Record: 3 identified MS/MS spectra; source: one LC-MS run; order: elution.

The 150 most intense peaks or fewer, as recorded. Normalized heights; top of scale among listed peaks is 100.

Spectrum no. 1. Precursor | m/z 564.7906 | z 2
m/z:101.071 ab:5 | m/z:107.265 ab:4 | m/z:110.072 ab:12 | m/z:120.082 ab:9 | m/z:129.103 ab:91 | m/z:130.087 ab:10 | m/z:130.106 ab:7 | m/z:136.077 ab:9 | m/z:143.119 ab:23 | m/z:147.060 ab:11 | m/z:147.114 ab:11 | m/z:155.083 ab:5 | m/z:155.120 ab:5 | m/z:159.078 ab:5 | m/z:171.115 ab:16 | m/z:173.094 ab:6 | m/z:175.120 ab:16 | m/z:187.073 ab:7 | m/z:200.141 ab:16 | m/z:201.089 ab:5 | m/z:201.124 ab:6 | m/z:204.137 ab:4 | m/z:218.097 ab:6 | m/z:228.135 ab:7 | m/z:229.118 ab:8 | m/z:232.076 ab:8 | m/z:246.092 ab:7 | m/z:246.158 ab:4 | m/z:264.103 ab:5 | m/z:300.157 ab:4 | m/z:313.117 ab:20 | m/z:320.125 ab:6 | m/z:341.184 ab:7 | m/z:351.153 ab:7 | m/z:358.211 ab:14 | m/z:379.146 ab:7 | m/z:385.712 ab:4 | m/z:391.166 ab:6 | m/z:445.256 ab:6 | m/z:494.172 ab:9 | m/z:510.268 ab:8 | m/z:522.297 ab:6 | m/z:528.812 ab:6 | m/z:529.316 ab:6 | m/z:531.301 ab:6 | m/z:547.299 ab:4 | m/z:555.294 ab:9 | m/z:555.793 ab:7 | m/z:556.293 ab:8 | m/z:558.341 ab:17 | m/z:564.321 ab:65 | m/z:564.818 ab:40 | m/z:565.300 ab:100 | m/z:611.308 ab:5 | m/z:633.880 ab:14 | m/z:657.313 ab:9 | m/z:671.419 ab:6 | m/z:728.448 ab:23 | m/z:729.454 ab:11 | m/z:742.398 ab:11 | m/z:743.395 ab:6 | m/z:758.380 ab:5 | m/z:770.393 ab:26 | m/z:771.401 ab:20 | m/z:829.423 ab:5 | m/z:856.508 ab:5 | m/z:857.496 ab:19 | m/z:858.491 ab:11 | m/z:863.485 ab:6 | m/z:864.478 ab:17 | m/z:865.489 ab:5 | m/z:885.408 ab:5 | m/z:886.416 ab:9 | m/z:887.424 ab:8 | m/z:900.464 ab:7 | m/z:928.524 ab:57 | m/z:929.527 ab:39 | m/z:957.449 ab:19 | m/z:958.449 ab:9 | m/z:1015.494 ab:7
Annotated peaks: 147.11 [y1 +K]; 510.27 [y4 +PEH]; 611.31 [y5 +T]; 758.38 [y6 +F]; 829.42 [y7 +A]; 900.46 [y8 +A]; 1015.49 [y9 +D]; 229.12 [b2 +ID]; 300.16 [b3 +A]; 129.10 [y1-H2O]; 130.09 [y1-NH3]; 201.12 [a2]; 110.07 [imm. H]; 120.08 [imm. F]; 130.11 [y1-H2O 13C]
Candidates, best first:
  IDAAFTPEHK (90%)
Molecular formula: C51H77N13O16; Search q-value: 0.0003
Probably mixed in: AKAEGILQAAR (2+, m/z 564.33): 175.12 [y1]; 200.14 [b2]; 246.16 [y2]; 445.26 [y4]; 558.34 [y5]; 671.42 [y6]; 728.45 [y7]; 928.52 [y9]

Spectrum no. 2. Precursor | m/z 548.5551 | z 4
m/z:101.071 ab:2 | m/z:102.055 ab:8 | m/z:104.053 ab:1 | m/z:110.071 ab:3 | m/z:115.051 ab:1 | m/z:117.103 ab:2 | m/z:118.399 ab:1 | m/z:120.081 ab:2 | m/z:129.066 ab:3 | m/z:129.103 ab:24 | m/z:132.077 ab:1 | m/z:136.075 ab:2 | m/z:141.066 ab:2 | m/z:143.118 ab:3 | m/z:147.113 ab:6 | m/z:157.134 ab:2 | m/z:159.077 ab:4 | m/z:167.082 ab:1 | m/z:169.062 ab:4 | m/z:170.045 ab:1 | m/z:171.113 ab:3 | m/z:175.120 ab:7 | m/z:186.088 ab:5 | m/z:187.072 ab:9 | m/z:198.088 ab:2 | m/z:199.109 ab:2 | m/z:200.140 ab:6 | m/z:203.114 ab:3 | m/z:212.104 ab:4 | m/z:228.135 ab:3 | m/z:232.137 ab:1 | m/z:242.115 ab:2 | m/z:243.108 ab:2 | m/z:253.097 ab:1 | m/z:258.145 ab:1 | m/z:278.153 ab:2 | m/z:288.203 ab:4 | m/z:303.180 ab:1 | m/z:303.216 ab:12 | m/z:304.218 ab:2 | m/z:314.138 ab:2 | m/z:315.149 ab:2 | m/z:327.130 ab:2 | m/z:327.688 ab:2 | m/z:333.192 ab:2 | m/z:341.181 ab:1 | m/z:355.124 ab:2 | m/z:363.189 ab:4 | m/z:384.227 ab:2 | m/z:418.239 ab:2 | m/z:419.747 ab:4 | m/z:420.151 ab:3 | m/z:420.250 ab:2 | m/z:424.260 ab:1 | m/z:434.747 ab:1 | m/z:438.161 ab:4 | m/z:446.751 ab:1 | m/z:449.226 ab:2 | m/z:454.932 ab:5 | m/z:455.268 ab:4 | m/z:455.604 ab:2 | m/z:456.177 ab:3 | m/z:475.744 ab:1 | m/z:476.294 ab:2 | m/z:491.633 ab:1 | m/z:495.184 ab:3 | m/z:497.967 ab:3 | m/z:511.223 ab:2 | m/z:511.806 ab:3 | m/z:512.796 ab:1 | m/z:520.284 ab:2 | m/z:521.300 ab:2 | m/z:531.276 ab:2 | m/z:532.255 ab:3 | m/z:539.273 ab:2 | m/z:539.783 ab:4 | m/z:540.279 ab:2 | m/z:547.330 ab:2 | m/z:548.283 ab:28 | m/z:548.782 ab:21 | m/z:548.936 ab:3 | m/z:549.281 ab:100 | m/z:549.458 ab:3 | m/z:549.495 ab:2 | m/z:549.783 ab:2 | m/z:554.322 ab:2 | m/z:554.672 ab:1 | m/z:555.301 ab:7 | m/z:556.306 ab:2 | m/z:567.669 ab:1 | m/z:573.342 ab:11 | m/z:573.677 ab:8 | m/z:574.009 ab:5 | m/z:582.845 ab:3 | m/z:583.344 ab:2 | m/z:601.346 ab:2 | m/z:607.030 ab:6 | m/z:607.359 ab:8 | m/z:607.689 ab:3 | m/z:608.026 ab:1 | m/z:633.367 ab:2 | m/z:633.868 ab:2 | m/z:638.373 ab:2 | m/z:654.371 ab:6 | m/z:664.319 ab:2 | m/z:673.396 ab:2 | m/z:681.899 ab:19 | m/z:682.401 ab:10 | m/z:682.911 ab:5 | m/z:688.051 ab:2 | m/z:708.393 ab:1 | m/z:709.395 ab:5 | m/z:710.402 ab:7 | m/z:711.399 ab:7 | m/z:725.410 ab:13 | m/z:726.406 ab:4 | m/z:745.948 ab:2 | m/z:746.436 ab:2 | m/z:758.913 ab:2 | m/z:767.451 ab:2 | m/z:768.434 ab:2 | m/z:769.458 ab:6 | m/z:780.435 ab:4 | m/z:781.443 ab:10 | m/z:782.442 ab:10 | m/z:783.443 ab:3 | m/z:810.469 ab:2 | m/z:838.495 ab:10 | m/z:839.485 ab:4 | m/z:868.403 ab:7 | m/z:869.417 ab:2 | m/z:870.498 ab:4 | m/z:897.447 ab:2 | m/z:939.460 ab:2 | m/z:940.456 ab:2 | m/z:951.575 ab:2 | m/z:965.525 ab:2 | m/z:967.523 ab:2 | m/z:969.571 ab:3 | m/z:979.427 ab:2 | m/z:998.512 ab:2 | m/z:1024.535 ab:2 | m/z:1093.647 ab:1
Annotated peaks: 175.12 [y1 +R]; 303.22 [y2 +K]; 418.24 [y3 +D]; 555.30 [y4 +H]; 278.15 [y4^2]; 654.37 [y5 +V]; 327.69 [y5^2]; 725.41 [y6 +A]; 838.50 [y7 +L]; 419.75 [y7^2]; 951.58 [y8 +I]; 476.29 [y8^2]; 511.81 [y9^2 +A]; 1093.65 [y10 +A]; 582.85 [y11^2 +A]; 633.37 [y12^2 +T]; 681.90 [y13^2 +P]; 454.93 [y13^3]; 745.95 [y14^2 +K]; 521.30 [y15^3 +A]; 573.34 [y17^3 +GV]; 607.03 [y18^3 +T]; 688.05 [y21^3 +GGE]; 187.07 [b2 +EG]; 708.39 [y6-NH3]; 673.40 [y13-NH3^2]; 169.06 [b2-H2O]; 355.12 [b4-H2O]; 456.18 [b5-H2O]; 102.06 [a1]; 159.08 [a2]; 115.05 [GG internal]; 143.12 [VA-CO internal]; 171.11 [VA internal]; 199.11 [PT internal]; 200.14 [AK internal]; 228.14 [GVA internal]; 258.15 [TGV internal]; 341.18 [PTAA internal]; 110.07 [imm. H]; 304.22 [y2 13C]; 420.25 [y7^2 13C]; 455.27 [y13^3 13C]; 455.60 [y13^3 13C2]; 556.31 [y4 13C]; 573.68 [y17^3 13C]; 574.01 [y17^3 13C2]; 583.34 [y11^2 13C]; 607.36 [y18^3 13C]; 607.69 [y18^3 13C2]; 608.03 [y18^3 13C3]; 633.87 [y12^2 13C]; 682.40 [y13^2 13C]
Candidates, best first:
  EGGETGVAKPTAAAILAVHDKR (99%)
Molecular formula: C94H159N29O31; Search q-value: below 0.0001

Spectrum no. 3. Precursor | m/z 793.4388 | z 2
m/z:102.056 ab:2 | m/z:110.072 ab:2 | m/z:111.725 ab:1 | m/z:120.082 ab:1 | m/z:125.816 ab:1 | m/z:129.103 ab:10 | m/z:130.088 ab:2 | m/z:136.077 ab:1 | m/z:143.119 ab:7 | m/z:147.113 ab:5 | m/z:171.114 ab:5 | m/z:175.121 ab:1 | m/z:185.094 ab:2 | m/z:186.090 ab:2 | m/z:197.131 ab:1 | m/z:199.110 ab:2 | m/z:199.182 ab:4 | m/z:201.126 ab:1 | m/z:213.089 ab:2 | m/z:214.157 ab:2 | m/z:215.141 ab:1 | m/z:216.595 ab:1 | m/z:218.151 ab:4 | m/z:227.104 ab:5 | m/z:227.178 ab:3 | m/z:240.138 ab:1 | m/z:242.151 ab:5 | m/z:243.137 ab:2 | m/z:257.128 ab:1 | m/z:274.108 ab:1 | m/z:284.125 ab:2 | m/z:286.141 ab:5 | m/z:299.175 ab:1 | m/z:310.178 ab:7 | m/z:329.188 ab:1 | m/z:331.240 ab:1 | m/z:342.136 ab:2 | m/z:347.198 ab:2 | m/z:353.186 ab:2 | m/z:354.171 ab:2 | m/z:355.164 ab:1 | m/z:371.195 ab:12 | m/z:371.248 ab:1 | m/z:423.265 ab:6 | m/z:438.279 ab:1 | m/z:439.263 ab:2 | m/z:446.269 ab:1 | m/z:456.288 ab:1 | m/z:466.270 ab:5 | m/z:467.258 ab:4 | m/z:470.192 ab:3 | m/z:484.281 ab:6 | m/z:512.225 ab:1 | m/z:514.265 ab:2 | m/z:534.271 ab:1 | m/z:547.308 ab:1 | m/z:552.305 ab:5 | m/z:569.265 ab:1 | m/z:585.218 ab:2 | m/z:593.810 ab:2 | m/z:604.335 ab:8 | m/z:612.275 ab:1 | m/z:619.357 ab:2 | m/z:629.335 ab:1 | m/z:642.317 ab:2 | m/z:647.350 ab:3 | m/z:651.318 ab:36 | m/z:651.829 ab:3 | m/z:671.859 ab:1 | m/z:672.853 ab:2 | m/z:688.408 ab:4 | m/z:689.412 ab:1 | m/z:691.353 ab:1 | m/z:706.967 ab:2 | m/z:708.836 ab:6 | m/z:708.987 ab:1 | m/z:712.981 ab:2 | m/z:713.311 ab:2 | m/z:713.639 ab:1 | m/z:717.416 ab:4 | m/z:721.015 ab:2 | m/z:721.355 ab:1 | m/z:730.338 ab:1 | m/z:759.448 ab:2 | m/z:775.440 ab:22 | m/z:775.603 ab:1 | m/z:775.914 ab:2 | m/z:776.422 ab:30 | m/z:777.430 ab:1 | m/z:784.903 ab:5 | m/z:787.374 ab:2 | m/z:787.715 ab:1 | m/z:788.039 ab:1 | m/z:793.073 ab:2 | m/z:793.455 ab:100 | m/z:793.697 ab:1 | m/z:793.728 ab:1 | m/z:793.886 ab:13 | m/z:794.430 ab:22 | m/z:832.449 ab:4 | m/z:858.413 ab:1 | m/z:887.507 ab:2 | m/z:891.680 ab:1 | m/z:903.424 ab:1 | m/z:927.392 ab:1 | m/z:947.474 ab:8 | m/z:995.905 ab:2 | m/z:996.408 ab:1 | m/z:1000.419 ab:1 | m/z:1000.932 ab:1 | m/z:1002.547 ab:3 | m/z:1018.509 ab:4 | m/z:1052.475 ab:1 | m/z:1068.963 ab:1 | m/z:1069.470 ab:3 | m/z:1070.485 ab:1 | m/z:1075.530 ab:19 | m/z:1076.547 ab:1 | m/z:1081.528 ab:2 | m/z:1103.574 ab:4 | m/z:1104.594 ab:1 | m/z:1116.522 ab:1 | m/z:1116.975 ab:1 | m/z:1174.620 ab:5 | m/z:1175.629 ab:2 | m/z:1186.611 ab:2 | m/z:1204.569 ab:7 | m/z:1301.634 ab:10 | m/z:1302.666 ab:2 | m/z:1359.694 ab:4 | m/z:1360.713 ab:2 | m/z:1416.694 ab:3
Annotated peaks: 147.11 [y1 +K]; 331.24 [y3 +AL]; 688.41 [y8]; 759.45 [y9 +A]; 887.51 [y10 +Q]; 1002.55 [y11 +D]; 1103.57 [y12 +T]; 552.31 [y12^2]; 1174.62 [y13 +A]; 1302.67 [y14 +Q]; 651.83 [y14^2]; 1359.69 [y15 +G]; 227.18 [b2 +LI]; 129.10 [y1-H2O]; 130.09 [y1-NH3]; 466.27 [b5-NH3]; 1081.53 [b12-H2O]; 199.18 [a2]; 784.90 [prec-NH3^2]; 689.41 [y8 13C]; 1175.63 [y13 13C]
Candidates, best first:
  LIGQATDQAGGSGVALK (90%)
Molecular formula: C67H116N20O24; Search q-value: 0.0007
Probably mixed in: AVDPEGADDIGTVEAK (2+, m/z 793.89): 171.11 [b2]; 218.15 [y2]; 286.14 [b3]; 347.20 [y3]; 446.27 [y4]; 569.27 [b6]; 604.34 [y6]; 832.45 [y8]; 947.47 [y9]; 1301.63 [y13]

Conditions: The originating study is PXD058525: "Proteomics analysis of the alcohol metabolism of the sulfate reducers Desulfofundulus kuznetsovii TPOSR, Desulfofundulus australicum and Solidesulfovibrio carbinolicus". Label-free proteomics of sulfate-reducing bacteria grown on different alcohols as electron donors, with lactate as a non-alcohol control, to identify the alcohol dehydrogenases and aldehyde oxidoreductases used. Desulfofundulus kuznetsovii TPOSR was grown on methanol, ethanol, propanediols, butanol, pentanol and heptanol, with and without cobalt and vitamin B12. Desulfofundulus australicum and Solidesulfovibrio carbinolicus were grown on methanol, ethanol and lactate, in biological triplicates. Recorded for this sample: material: cells; genotype: wild type; treatment: electron donor: methanol; dose: 20 mM; medium: sulfate basal medium with cobalt and vitamin B12; time: mid-exponential phase. Digestion enzyme: trypsin. The instrument was Orbitrap Exploris 480, and the fragmentation method was HCD.